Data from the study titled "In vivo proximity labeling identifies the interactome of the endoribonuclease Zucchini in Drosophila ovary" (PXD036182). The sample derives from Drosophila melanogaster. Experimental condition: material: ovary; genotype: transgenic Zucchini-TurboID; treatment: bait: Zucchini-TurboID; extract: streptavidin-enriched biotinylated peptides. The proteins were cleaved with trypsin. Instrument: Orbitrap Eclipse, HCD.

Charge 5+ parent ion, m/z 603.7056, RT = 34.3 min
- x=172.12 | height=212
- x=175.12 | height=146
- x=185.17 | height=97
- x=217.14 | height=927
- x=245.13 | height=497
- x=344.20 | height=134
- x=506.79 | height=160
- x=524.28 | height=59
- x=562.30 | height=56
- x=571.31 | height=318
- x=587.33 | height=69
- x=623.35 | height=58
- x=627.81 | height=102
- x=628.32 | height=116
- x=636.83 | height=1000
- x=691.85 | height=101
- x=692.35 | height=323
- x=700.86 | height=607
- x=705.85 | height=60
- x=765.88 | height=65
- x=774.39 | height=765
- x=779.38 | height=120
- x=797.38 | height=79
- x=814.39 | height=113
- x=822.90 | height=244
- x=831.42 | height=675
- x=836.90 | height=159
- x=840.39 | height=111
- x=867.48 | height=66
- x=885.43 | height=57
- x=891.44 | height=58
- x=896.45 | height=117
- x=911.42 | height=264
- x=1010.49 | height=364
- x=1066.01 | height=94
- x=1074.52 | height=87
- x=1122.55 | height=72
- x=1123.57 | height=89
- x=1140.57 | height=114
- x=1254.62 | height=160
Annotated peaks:
636.83 → y9++
217.14 → a2
774.39 → y11++
831.42 → y12++
700.86 → y10++
245.13 → b2
692.35 → y10-NH3++
571.31 → y8++
822.90 → y12-NH3++
506.79 → y7++
1254.62 → b12
175.12 → y1
344.20 → b3
628.32 → y9-NH3++
1140.57 → b11
627.81 → b12++
691.85 → y10-H2O++
1066.01 → b19++
1123.57 → b11-H2O 13C
1074.52 → y17++
1122.55 → b11-H2O
867.48 → b8
765.88 → y11-NH3++
562.30 → y8-H2O++
Top hit: MLVATTHLGSENVNFQMEQYVYKRR
Probability correct: 0.99
Modified residues: none
Chemical formula: C132H208N38O39S2
Intensity explained: 78%